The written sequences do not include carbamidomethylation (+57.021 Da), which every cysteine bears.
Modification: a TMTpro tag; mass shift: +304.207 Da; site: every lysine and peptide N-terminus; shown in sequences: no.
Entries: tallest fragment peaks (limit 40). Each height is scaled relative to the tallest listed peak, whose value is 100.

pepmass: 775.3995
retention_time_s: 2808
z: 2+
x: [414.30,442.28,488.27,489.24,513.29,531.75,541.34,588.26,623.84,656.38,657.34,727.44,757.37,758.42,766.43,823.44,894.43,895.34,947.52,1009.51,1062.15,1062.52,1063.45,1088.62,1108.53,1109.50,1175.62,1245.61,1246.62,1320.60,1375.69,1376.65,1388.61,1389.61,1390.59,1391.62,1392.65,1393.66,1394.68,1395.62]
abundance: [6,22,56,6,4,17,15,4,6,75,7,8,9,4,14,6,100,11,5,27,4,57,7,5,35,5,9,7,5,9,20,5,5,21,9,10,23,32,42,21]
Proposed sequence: HVDAGYDIAER
Posterior probability: 99%
PTMs: only the fixed ones
Calculated monoisotopic mass: 1548.7857 Da
Error: -0.8 ppm
Intensity explained: 71%
Cleavages seen: 9 of 10
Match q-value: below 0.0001
Protein: Urocanate hydratase (hutU, A0A291Q9T0)
Organism: Streptomyces formicae
Residues the ladder does not order: G5-Y6
Labelled peaks: 488.27 -> y4, 823.44 -> y7, 894.43 -> y8, 1009.51 -> y9, 1108.53 -> y10, 442.28 -> b1, 541.34 -> b2, 656.38 -> b3, 727.44 -> b4, 947.52 -> b6, 1062.52 -> b7, 531.75 -> b7++, 1175.62 -> b8, 588.26 -> b8++, 1246.62 -> b9, 623.84 -> b9++, 1375.69 -> b10, 414.30 -> a1, 513.29 -> a2, 489.24 -> y4 isotope, 657.34 -> b3 isotope, 895.34 -> y8 isotope, 1063.45 -> b7 isotope, 1109.50 -> y10 isotope, 1376.65 -> b10 isotope

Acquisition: Origin (species): Streptomyces formicae. Sample details: material: whole-cell biomass; medium: SFM agar; time: 5 days growth. Cleaved with trypsin. The mass spectrometer used was Orbitrap Eclipse, with CID as the fragmentation method. Fragment tolerance: 0.5 m/z.